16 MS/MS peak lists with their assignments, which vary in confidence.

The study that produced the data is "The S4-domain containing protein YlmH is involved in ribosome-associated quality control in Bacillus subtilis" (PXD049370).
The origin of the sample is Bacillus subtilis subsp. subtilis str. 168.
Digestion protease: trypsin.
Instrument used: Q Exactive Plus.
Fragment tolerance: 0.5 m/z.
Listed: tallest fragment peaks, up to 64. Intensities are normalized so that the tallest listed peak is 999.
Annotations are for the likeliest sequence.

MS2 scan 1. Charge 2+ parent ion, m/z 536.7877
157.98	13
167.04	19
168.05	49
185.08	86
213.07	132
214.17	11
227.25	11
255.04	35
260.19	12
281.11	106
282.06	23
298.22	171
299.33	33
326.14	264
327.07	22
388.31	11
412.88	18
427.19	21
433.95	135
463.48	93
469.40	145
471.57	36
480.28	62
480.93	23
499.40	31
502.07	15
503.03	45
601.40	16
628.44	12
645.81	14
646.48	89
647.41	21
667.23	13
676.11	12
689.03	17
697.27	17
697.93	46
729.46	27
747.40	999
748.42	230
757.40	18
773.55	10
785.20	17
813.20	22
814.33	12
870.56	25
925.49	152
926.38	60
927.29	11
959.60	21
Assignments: no assignments
Call: no peptide assigned
Precursor neutral mass: 1071.561 Da

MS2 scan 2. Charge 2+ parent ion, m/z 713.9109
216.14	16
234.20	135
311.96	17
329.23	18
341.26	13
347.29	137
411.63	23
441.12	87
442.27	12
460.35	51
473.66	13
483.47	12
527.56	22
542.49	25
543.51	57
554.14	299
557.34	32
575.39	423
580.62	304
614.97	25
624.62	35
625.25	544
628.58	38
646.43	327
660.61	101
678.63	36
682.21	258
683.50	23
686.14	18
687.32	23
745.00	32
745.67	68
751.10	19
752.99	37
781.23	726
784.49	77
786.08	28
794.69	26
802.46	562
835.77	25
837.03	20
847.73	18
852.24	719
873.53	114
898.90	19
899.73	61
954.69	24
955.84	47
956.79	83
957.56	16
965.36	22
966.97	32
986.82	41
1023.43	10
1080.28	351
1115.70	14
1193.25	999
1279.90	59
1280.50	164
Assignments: 234.20 (y2) | 347.29 (y3) | 460.35 (y4) | 575.39 (y5) | 646.43 (y6) | 802.46 (y8) | 873.53 (y9) | 614.97 (y12²⁺) | 441.12 (b4) | 554.14 (b5) | 625.25 (b6) | 682.21 (b7) | 781.23 (b8) | 852.24 (b9) | 1080.28 (b11) | 1280.50 (b13) | 557.34 (y5-H2O) | 784.49 (y8-H2O)
Call: [+27.9949]-AVLELAGVADILSK
Confidence: highly likely
Calculated monoisotopic mass: 1425.8079 Da
Precursor neutral mass: 1425.807 Da

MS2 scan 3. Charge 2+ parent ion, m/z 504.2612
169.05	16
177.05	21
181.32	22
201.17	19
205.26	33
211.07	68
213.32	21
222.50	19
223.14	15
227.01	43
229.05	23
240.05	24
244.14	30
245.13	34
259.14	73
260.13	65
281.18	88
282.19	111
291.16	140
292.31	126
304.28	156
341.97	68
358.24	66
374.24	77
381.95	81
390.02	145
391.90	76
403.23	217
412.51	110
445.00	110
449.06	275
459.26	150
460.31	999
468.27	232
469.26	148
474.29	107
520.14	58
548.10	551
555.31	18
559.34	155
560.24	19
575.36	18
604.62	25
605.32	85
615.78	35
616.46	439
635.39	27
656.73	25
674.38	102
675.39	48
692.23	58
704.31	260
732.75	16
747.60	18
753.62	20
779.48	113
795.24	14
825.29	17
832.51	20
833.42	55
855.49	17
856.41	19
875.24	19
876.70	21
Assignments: 304.28 (y2) | 403.23 (y3) | 460.31 (y4) | 559.34 (y5) | 616.46 (y6) | 779.48 (y7) | 229.05 (b2) | 449.06 (b4) | 548.10 (b5) | 605.32 (b6) | 704.31 (b7) | 833.42 (b8) | 211.07 (b2-H2O) | 374.24 (b3-H2O) | 560.24 (y5 isotope)
Call: [+27.9949]-ISYGVGVER
Confidence: highly likely
Calculated monoisotopic mass: 1006.5084 Da
Precursor neutral mass: 1006.508 Da

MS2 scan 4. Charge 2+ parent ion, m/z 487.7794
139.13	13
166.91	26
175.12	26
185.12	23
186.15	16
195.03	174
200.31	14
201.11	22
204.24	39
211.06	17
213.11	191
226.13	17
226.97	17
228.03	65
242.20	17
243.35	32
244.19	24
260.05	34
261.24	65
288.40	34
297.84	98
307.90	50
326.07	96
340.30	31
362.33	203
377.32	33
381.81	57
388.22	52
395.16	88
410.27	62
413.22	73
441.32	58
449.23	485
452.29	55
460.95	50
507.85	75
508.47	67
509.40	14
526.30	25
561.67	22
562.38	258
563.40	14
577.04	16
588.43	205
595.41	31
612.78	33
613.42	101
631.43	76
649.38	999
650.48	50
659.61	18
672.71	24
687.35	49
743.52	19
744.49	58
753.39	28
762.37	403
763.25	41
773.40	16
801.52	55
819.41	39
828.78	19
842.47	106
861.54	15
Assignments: 204.24 (y2) | 362.33 (y4) | 449.23 (y5) | 562.38 (y6) | 649.38 (y7) | 762.37 (y8) | 819.41 (y9) | 410.27 (y9²⁺) | 213.11 (b2) | 326.07 (b3) | 413.22 (b4) | 526.30 (b5) | 613.42 (b6) | 631.43 (y7-H2O) | 744.49 (y8-H2O) | 801.52 (y9-H2O) | 195.03 (b2-H2O) | 395.16 (b4-H2O) | 595.41 (b6-H2O) | 753.39 (b8-H2O) | 185.12 (a2) | 563.40 (y6 isotope) | 650.48 (y7 isotope) | 763.25 (y8 isotope)
Call: [+42.0106]-LGISLSGTGK
Confidence: more likely than not
Precursor neutral mass: 973.544 Da

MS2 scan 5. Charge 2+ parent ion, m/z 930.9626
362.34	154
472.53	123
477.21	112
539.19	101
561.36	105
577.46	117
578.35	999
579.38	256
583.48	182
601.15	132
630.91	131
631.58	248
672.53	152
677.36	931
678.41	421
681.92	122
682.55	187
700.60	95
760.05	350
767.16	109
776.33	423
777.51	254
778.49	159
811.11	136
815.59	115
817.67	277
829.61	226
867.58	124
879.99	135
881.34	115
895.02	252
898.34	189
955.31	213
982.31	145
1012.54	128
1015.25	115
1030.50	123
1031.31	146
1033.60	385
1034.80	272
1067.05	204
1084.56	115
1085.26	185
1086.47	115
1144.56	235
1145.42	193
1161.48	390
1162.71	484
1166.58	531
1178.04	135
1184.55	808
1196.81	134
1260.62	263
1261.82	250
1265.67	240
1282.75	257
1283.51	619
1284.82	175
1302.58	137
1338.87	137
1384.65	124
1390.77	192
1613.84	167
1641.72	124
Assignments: 362.34 (y3) | 477.21 (y4) | 578.35 (y5) | 677.36 (y6) | 776.33 (y7) | 1033.60 (y10) | 1161.48 (y11) | 1260.62 (y12) | 630.91 (y12²⁺) | 760.05 (y14²⁺) | 601.15 (b5) | 1184.55 (b11) | 1283.51 (b12) | 1384.65 (b13) | 1613.84 (b15) | 1144.56 (y11-NH3) | 811.11 (b7-NH3) | 898.34 (b8-NH3) | 955.31 (b9-NH3) | 1166.58 (b11-H2O) | 1265.67 (b12-H2O) | 579.38 (y5 isotope) | 678.41 (y6 isotope) | 777.51 (y7 isotope) | 1034.80 (y10 isotope) | 1145.42 (y11-NH3 isotope)
Call: EVNQ[+0.9840]EVQSGLVVTDNTK
Confidence: about even
Not ruled out: EVN[+0.9840]QEVQSGLVVTDNTK (less likely)
Precursor neutral mass: 1859.911 Da

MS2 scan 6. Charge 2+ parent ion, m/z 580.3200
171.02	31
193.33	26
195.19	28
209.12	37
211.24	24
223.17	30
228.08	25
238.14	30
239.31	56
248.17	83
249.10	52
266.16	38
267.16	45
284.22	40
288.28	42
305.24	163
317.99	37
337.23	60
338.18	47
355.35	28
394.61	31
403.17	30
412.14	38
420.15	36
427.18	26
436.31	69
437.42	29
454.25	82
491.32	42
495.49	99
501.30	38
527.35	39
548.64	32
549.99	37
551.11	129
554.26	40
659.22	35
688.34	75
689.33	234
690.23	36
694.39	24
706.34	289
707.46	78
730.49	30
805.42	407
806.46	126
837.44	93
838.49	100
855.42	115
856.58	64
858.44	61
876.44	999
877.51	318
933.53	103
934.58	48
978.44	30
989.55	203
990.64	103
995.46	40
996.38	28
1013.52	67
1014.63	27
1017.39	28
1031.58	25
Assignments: 305.24 (y3) | 420.15 (y4) | 491.32 (y5) | 706.34 (y7) | 805.42 (y8) | 876.44 (y9) | 989.55 (y10) | 495.49 (y10²⁺) | 171.02 (b1) | 284.22 (b2) | 355.35 (b3) | 454.25 (b4) | 855.42 (b8) | 1013.52 (b10) | 688.34 (y7-H2O) | 689.33 (y7-NH3) | 858.44 (y9-H2O) | 266.16 (b2-H2O) | 267.16 (b2-NH3) | 337.23 (b3-H2O) | 436.31 (b4-H2O) | 837.44 (b8-H2O) | 838.49 (b8-NH3) | 995.46 (b10-H2O) | 690.23 (y7-NH3 isotope) | 707.46 (y7 isotope) | 806.46 (y8 isotope) | 856.58 (b8 isotope) | 877.51 (y9 isotope) | 990.64 (y10 isotope) | 996.38 (b10-H2O isotope) | 1014.63 (b10 isotope)
Call: [+42.0106]-KLAVQSADSAK
Confidence: highly likely
Calculated monoisotopic mass: 1158.6245 Da
Precursor neutral mass: 1158.625 Da

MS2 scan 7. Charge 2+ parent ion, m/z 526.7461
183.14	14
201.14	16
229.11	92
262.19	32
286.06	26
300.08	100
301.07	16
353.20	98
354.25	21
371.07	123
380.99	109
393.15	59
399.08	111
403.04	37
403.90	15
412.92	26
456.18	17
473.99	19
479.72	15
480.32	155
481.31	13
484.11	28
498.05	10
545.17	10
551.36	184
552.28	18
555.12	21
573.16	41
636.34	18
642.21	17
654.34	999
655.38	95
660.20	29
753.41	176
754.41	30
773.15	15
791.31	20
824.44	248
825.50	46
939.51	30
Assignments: 262.19 (y2) | 393.15 (y3) | 480.32 (y4) | 551.36 (y5) | 654.34 (y6) | 753.41 (y7) | 824.44 (y8) | 412.92 (y8²⁺) | 939.51 (y9) | 229.11 (b2) | 300.08 (b3) | 399.08 (b4) | 573.16 (b6) | 660.20 (b7) | 791.31 (b8) | 484.11 (b5-H2O) | 555.12 (b6-H2O) | 371.07 (a4) | 481.31 (y4 isotope) | 552.28 (y5 isotope) | 655.38 (y6 isotope) | 754.41 (y7 isotope) | 825.50 (y8 isotope)
Call: LDAVCASMSR
Confidence: almost certain
Calculated monoisotopic mass: 1051.4791 Da
Precursor neutral mass: 1051.478 Da

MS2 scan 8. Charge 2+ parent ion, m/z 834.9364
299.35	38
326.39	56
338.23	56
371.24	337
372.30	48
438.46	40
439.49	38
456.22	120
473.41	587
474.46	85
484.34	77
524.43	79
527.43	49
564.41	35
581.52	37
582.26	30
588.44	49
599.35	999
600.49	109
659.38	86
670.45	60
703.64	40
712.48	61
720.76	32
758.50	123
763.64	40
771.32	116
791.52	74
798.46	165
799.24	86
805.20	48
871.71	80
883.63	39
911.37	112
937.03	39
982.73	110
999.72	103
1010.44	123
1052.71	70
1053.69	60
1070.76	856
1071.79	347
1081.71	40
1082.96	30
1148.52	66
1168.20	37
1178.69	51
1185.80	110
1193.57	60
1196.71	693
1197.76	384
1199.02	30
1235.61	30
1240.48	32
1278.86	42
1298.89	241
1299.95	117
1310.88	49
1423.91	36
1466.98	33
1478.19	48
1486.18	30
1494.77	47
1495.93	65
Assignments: 473.41 (y4) | 588.44 (y5) | 659.38 (y6) | 758.50 (y7) | 871.71 (y8) | 999.72 (y9) | 1070.76 (y10) | 1185.80 (y11) | 1298.89 (y12) | 371.24 (b3) | 484.34 (b4) | 599.35 (b5) | 670.45 (b6) | 798.46 (b7) | 911.37 (b8) | 1010.44 (b9) | 1081.71 (b10) | 1196.71 (b11) | 1310.88 (b12) | 1423.91 (b13) | 1494.77 (b14) | 1052.71 (y10-H2O) | 581.52 (b5-H2O) | 582.26 (b5-NH3) | 1178.69 (b11-H2O) | 883.63 (a8) | 982.73 (y9-NH3 or a9) | 372.30 (b3 isotope) | 474.46 (y4 isotope) | 600.49 (b5 isotope) | 1071.79 (y10 isotope) | 1197.76 (b11 isotope) | 1299.95 (y12 isotope)
Call: [+27.9949]-RADLDAQLVADNIAR
Confidence: more likely than not
Precursor neutral mass: 1667.858 Da

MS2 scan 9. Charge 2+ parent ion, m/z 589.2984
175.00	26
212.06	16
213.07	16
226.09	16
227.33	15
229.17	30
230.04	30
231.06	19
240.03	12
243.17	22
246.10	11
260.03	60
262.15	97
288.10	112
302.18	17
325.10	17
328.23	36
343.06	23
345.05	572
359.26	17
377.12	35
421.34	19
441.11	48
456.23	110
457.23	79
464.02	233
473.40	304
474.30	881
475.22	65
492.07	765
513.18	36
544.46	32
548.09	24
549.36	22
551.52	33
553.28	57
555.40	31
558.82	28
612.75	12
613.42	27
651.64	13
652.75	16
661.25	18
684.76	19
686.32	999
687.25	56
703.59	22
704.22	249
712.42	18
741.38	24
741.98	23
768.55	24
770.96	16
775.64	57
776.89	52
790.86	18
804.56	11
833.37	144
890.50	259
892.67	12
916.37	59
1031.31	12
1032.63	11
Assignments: 262.15 (y2) | 377.12 (y3) | 474.30 (y4) | 686.32 (y6) | 833.37 (y7) | 890.50 (y8) | 288.10 (b2) | 345.05 (b3) | 492.07 (b4) | 704.22 (b6) | 916.37 (b8) | 456.23 (y4-H2O) | 328.23 (b3-NH3) | 260.03 (a2) | 464.02 (a4)
Call: [+26.0157]-NFGFVIPDDK
Confidence: highly likely
Calculated monoisotopic mass: 1176.5815 Da
Precursor neutral mass: 1176.582 Da

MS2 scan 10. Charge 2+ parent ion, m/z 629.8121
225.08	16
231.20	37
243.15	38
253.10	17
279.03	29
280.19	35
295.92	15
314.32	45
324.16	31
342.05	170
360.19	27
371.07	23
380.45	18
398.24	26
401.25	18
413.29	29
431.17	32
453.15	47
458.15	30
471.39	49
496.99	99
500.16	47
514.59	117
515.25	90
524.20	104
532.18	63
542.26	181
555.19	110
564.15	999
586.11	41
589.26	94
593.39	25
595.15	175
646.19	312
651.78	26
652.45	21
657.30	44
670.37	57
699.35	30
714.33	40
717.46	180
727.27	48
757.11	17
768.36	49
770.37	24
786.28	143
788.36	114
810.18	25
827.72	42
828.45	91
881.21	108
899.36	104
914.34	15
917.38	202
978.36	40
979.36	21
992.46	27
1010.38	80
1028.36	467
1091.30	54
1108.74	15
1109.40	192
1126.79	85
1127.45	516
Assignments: 231.20 (y2) | 360.19 (y3) | 431.17 (y4) | 532.18 (y5) | 589.26 (y6) | 646.19 (y7) | 717.46 (y8) | 788.36 (y9) | 917.38 (y10) | 243.15 (b2) | 342.05 (b3) | 542.26 (b5) | 670.37 (b7) | 727.27 (b8) | 828.45 (b9) | 899.36 (b10) | 1028.36 (b11) | 1127.45 (b12) | 413.29 (y4-H2O) | 515.25 (y5-NH3) | 770.37 (y9-H2O) | 225.08 (b2-H2O) | 324.16 (b3-H2O) | 453.15 (b4-H2O) | 524.20 (b5-H2O) | 595.15 (b6-H2O) | 810.18 (b9-H2O) | 881.21 (b10-H2O) | 1010.38 (b11-H2O) | 1109.40 (b12-H2O)
Call: [+42.0106]-EAVEAAGGTAEVI
Confidence: more likely than not
Precursor neutral mass: 1257.610 Da

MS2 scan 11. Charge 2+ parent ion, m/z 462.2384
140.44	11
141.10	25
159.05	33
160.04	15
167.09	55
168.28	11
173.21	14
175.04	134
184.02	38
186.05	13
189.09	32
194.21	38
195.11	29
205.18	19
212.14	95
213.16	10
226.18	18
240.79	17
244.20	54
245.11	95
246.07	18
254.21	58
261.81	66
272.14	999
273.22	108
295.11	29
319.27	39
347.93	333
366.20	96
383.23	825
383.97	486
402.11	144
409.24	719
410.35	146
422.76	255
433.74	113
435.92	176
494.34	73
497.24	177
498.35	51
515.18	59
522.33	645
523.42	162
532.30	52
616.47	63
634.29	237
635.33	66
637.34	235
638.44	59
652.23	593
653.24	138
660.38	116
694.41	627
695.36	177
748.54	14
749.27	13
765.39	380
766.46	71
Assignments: 175.04 (y1) | 272.14 (y2) | 409.24 (y3) | 522.33 (y4) | 261.81 (y4²⁺) | 637.34 (y5) | 319.27 (y5²⁺) | 694.41 (y6) | 347.93 (y6²⁺) | 765.39 (y7) | 383.23 (y7²⁺) | 433.74 (y8²⁺) | 159.05 (b2) | 402.11 (b5) | 515.18 (b6) | 652.23 (b7) | 254.21 (y2-H2O) | 141.10 (b2-H2O) | 212.14 (b3-H2O) | 497.24 (b6-H2O) | 634.29 (b7-H2O) | 410.35 (y3 isotope) | 523.42 (y4 isotope) | 638.44 (y5 isotope) | 653.24 (b7 isotope) | 695.36 (y6 isotope) | 766.46 (y7 isotope)
Call: GTAGN[+0.9840]IHPR
Confidence: almost certain
Calculated monoisotopic mass: 922.4621 Da
Precursor neutral mass: 922.462 Da

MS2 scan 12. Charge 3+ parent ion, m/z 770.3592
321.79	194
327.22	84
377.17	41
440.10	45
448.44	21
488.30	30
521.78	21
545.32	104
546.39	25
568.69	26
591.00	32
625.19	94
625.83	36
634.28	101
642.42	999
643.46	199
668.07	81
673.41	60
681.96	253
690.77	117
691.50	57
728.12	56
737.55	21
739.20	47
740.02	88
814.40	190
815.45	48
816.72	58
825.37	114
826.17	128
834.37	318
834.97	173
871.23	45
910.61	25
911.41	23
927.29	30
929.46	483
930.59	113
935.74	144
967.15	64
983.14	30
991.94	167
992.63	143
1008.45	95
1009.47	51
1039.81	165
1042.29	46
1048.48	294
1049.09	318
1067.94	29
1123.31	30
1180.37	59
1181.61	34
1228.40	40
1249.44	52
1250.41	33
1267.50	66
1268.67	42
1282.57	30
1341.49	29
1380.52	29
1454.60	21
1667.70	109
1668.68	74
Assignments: 377.17 (y3) | 545.32 (y5) | 642.42 (y6) | 321.79 (y6²⁺) | 814.40 (y8) | 929.46 (y9) | 521.78 (y10²⁺) | 935.74 (y18²⁺) | 991.94 (y19²⁺) | 1048.48 (y20²⁺) | 327.22 (b3) | 1008.45 (b9) | 591.00 (b11²⁺) | 1267.50 (b12) | 634.28 (b12²⁺) | 690.77 (b13²⁺) | 1667.70 (b16) | 834.37 (b16²⁺) | 967.15 (b19²⁺) | 1067.94 (b21²⁺) | 1454.60 (y15-H2O) | 983.14 (y19-H2O²⁺) | 681.96 (b13-H2O²⁺) | 825.37 (b16-H2O²⁺) | 625.19 (b12-H2O²⁺ or y6-NH3) | 546.39 (y5 isotope) | 643.46 (y6 isotope) | 815.45 (y8 isotope) | 930.59 (y9 isotope) | 1009.47 (b9 isotope) | 1268.67 (b12 isotope) | 1668.68 (b16 isotope)
Call: NVLIEMHGNN[+0.9840]GSIDGDPPAAMR
Confidence: more likely than not
Not ruled out: NVLIEMHGN[+0.9840]NGSIDGDPPAAMR (less likely)
Precursor neutral mass: 2308.056 Da

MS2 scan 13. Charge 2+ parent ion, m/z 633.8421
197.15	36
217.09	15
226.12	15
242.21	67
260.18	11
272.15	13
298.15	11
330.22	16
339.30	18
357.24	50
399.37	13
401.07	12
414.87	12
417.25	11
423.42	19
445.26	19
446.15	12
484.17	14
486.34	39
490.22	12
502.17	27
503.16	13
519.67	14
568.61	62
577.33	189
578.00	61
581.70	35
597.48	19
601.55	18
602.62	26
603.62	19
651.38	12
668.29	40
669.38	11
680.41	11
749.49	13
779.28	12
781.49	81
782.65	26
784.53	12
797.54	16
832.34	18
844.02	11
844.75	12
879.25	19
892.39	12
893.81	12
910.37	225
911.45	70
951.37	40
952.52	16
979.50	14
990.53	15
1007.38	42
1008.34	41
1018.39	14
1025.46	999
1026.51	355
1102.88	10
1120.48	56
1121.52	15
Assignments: 668.29 (y5) | 781.49 (y6) | 910.37 (y7) | 1025.46 (y8) | 577.33 (y9²⁺) | 357.24 (b3) | 486.34 (b4) | 1120.48 (b9) | 669.38 (y5 isotope) | 782.65 (y6 isotope) | 911.45 (y7 isotope) | 1026.51 (y8 isotope) | 1121.52 (b9 isotope)
Call: IKN[+0.9840]EINMYIK
Confidence: almost certain
Calculated monoisotopic mass: 1265.6690 Da
Precursor neutral mass: 1265.670 Da

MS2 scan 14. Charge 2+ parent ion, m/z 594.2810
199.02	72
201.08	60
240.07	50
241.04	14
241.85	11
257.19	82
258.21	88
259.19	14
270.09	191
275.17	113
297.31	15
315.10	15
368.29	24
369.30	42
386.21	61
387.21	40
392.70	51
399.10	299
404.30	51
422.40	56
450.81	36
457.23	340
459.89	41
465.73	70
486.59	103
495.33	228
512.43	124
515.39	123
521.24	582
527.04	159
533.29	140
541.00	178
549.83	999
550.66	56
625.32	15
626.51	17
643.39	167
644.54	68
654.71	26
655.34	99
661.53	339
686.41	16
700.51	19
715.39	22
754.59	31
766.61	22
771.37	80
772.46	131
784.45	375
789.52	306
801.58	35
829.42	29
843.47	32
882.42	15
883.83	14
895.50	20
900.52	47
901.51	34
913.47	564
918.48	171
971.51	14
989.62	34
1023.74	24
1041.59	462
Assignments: 275.17 (y3) | 404.30 (y4) | 533.29 (y5) | 661.53 (y6) | 789.52 (y7) | 918.48 (y8) | 459.89 (y8²⁺) | 989.62 (y9) | 495.33 (y9²⁺) | 199.02 (b2) | 270.09 (b3) | 399.10 (b4) | 527.04 (b5) | 655.34 (b6) | 784.45 (b7) | 913.47 (b8) | 457.23 (b8²⁺) | 1041.59 (b9) | 521.24 (b9²⁺) | 549.83 (b10²⁺) | 257.19 (y3-H2O) | 258.21 (y3-NH3) | 515.39 (y5-H2O) | 643.39 (y6-H2O) | 771.37 (y7-H2O) | 772.46 (y7-NH3) | 900.52 (y8-H2O) | 766.61 (b7-H2O) | 895.50 (b8-H2O) | 644.54 (y6-H2O isotope)
Call: [+27.9949]-AVAEQKEEQGA
Confidence: highly likely
Calculated monoisotopic mass: 1186.5466 Da
Precursor neutral mass: 1186.547 Da

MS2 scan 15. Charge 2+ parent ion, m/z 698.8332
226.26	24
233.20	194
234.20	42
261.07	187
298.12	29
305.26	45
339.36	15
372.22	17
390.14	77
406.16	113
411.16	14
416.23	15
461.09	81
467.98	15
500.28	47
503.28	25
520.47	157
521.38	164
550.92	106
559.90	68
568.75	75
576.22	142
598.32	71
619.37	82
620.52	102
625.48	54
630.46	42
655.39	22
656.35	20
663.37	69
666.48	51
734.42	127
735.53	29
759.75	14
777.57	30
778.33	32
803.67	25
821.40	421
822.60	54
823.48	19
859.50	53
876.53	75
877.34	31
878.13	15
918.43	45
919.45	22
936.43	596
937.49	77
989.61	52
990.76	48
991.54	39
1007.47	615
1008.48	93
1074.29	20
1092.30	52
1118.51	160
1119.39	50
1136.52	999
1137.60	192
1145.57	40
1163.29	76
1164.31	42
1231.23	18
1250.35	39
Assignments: 305.26 (y3) | 406.16 (y4) | 520.47 (y5) | 619.37 (y6) | 734.42 (y7) | 821.40 (y8) | 936.43 (y9) | 1007.47 (y10) | 1136.52 (y11) | 568.75 (y11²⁺) | 625.48 (y12²⁺) | 261.07 (b2) | 390.14 (b3) | 461.09 (b4) | 576.22 (b5) | 663.37 (b6) | 778.33 (b7) | 1092.30 (b10) | 503.28 (y5-NH3) | 918.43 (y9-H2O) | 1118.51 (y11-H2O) | 372.22 (b3-H2O) | 859.50 (b8-H2O) | 1145.57 (b11-H2O) | 233.20 (a2) | 735.53 (y7 isotope) | 937.49 (y9 isotope) | 1008.48 (y10 isotope) | 1137.60 (y11 isotope)
Call: FIEADSN[+0.9840]VNTASK
Confidence: about even
Not ruled out: FIEADSNVN[+0.9840]TASK (less likely)
Precursor neutral mass: 1395.652 Da

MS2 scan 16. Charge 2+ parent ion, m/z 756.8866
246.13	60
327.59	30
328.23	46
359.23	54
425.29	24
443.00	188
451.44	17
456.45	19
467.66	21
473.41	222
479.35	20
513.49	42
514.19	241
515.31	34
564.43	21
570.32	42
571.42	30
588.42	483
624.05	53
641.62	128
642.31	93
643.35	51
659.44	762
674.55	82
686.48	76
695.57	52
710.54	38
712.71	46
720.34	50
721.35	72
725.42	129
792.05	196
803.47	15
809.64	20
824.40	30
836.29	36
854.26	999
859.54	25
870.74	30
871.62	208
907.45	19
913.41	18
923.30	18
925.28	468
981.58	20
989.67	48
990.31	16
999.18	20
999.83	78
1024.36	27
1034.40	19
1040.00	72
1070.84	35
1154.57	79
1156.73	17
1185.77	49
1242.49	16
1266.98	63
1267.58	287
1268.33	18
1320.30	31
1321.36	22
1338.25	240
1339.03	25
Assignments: 246.13 (y2) | 359.23 (y3) | 473.41 (y4) | 588.42 (y5) | 659.44 (y6) | 871.62 (y8) | 1185.77 (y11) | 328.23 (b3) | 443.00 (b4) | 514.19 (b5) | 642.31 (b6) | 854.26 (b8) | 925.28 (b9) | 1154.57 (b11) | 1267.58 (b12) | 570.32 (y5-H2O) | 981.58 (y9-H2O) | 425.29 (b4-H2O) | 836.29 (b8-H2O) | 907.45 (b9-H2O) | 515.31 (b5 isotope) | 643.35 (b6 isotope)
Call: [+27.9949]-ADLDAQLVADNIAR
Confidence: highly likely
Calculated monoisotopic mass: 1511.7580 Da
Precursor neutral mass: 1511.759 Da